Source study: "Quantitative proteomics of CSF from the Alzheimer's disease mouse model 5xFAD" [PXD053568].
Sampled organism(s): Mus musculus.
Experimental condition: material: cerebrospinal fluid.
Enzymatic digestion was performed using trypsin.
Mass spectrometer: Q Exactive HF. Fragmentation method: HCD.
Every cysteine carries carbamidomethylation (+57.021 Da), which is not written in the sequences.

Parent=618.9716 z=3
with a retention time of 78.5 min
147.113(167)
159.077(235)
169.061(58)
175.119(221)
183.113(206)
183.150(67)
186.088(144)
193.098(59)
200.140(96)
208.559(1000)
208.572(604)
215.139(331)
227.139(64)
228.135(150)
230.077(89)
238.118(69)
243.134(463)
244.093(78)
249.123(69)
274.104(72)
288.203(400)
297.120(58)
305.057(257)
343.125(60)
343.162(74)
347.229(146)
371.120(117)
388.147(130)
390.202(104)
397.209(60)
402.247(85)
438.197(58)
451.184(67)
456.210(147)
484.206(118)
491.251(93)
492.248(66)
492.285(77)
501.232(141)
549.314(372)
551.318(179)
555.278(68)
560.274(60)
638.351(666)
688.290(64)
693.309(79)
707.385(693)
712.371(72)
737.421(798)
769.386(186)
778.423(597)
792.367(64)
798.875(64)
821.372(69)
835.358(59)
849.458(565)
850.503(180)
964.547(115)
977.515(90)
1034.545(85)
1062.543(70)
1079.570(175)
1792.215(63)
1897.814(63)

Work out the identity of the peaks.
175.12 [y1], 215.14 [a2], 243.13 [b2], 288.20 [y2], 388.15 [internal SDQG], 390.20 [b3], 402.25 [y3], 451.18 [internal FTSD], 491.25 [b4], 549.31 [y4], 560.27 [b5-H2O], 693.31 [b6], 707.39 [y6], 778.42 [y7], 821.37 [b7], 849.46 [y8], 977.52 [y9], 1034.55 [y10]

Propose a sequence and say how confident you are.
1. IEFTSDQGQAASAFNIR (prob. 0.99)

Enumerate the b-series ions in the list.
b2, b3, b4, b6 and b7.

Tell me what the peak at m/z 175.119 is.
Assignment for m/z 175.119: y1, i.e. the last residue (R), charge 1+.